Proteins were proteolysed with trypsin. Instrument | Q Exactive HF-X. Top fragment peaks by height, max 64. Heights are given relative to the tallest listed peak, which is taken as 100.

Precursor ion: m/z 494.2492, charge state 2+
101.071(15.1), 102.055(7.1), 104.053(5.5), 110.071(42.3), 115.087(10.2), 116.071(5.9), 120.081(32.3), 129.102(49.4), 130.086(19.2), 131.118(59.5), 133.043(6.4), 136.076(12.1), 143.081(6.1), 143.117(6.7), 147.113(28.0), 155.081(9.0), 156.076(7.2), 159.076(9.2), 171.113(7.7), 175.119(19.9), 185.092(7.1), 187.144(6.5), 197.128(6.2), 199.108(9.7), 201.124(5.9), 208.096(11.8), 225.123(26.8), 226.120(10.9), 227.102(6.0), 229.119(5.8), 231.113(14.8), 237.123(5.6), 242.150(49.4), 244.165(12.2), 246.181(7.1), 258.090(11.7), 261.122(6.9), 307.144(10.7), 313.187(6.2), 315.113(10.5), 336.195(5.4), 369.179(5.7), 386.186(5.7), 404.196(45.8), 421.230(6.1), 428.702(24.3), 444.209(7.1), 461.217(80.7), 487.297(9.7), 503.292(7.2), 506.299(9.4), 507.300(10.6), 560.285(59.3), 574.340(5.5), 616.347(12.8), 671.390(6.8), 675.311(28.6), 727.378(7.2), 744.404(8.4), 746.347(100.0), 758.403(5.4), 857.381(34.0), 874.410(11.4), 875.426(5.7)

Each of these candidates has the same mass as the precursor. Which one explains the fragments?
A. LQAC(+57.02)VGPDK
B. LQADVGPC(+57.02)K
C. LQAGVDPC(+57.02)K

B
b and y ions matched to peaks: 6 for A, 11 for B and 8 for C.

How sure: 0.99
Peak labels:
147.11 y1
307.14 y2
404.20 y3
461.22 y4
231.11 y4++
560.29 y5
675.31 y6
746.35 y7
874.41 y8
242.15 b2
313.19 b3
129.10 y1-H2O
130.09 y1-NH3
386.19 y3-H2O
857.38 y8-NH3
428.70 y8-H2O++
225.12 b2-NH3
155.08 int(GP)
258.09 int(PC(+57.02))
315.11 int(GPC(+57.02))
369.18 int(DVGP)
101.07 immonium Q
133.04 immonium C(cam)